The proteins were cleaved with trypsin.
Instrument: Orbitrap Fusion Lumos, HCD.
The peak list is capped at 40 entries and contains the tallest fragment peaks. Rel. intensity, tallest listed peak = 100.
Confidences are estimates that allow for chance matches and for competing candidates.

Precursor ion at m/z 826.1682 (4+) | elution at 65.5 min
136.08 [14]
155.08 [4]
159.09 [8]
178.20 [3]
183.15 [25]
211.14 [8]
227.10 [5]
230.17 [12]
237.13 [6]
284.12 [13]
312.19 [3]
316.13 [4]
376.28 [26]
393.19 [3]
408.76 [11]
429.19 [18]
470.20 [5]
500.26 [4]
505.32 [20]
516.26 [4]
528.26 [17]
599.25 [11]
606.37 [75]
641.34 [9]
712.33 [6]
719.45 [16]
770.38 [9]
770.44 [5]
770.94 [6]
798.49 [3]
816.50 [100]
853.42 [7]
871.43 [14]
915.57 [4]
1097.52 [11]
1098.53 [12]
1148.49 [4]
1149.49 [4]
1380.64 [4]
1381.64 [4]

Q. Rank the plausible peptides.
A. YQHVIETPEPGEWELSGYEAAVPITEK(tmt), 0.99

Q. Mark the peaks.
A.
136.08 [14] immonium Y
155.08 [4] int PG
159.09 [8] immonium W
178.20 [3] n/a
183.15 [25] int PI-CO
211.14 [8] int PI
227.10 [5] int PE
230.17 [12] tag ion
237.13 [6] int HV
284.12 [13] int EPG
312.19 [3] int PIT
316.13 [4] int EW
376.28 [26] y1
393.19 [3] n/a
408.76 [11] y5++
429.19 [18] b3
470.20 [5] int PGEW
500.26 [4] a4
505.32 [20] y2
516.26 [4] n/a
528.26 [17] b4
599.25 [11] int PGEWE
606.37 [75] y3
641.34 [9] b5
712.33 [6] int PGEWEL
719.45 [16] y4
770.38 [9] b6
770.44 [5] n/a
770.94 [6] n/a
798.49 [3] y5-H2O
816.50 [100] y5
853.42 [7] b7-H2O
871.43 [14] b7
915.57 [4] y6
1097.52 [11] b9
1098.53 [12] b9 iso1
1148.49 [4] n/a
1149.49 [4] n/a
1380.64 [4] b12
1381.64 [4] b12 iso1

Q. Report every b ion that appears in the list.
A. b3, b4, b5, b6, b7, b9 and b12.

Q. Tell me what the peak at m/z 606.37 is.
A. m/z 606.37: y3, the last 3 residues (TEK), charge 1+.

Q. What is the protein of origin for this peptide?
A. Glucokinase regulatory protein (Gckr, Q91X44), residues 7 to 33.